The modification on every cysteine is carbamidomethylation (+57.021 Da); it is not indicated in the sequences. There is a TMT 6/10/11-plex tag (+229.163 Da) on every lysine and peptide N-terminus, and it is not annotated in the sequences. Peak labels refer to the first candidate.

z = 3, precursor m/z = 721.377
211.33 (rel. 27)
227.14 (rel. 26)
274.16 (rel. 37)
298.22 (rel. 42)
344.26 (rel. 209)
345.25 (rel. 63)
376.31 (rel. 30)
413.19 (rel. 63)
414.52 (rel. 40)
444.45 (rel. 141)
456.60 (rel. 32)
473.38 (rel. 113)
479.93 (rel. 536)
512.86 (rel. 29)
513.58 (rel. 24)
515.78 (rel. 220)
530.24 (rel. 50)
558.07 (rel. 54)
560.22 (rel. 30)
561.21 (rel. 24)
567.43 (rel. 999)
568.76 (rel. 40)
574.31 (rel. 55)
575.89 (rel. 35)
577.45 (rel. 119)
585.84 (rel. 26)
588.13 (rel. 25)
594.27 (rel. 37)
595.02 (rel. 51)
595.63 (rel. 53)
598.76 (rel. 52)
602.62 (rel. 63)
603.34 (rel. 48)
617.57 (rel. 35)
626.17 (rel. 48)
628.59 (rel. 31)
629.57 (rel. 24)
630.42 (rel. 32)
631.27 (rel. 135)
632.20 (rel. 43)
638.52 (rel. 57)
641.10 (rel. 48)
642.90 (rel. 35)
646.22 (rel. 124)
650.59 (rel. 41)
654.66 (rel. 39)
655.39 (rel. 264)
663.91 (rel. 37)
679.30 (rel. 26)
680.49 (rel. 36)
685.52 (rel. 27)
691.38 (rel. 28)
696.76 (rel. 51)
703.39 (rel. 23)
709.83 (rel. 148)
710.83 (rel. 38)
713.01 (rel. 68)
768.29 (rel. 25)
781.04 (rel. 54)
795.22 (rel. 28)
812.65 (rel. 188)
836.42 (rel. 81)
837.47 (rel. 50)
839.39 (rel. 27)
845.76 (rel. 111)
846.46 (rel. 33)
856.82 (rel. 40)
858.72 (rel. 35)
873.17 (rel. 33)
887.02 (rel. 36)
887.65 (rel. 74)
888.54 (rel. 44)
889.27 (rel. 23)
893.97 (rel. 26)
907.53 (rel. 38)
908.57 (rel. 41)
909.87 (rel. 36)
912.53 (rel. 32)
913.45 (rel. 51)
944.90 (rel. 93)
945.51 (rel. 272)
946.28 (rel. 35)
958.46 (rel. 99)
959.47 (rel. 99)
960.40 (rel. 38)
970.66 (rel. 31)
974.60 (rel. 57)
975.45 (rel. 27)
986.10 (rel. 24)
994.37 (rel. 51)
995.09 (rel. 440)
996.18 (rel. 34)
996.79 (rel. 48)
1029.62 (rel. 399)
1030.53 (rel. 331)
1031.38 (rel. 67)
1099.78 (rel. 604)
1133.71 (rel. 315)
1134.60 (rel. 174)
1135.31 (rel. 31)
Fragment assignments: 473.38 (y4) | 836.42 (y7) | 907.53 (y8) | 1133.71 (y10) | 567.43 (y10^2) | 414.52 (b2) | 577.45 (b3) | 887.65 (b5) | 444.45 (b5^2) | 958.46 (b6) | 479.93 (b6^2) | 1029.62 (b7) | 845.76 (b13^2) | 944.90 (b15^2) | 837.47 (y7 iso1) | 888.54 (b5 iso1) | 1030.53 (b7 iso1) | 1134.60 (y10 iso1)
Plausible peptides:
* ALYFYAAPEADFTQAVR, probability 0.99
Modified residues: only the fixed ones
Formula: C99[13C]4H149N22[15N]O28
Monoisotopic mass: 2161.1047 Da
Matched intensity: 41%
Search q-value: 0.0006
Protein match: AP-3 complex subunit beta (PAPYR_3863, A0ABQ8URH9)
Measured neutral mass: 2161.109 Da

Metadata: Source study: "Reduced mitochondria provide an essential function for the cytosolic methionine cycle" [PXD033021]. Taxonomy: Paratrimastix pyriformis. The peptides result from digestion with trypsin. Fragmentation by CID; spectra measured on Orbitrap Fusion. Fragment tolerance: 0.5 m/z.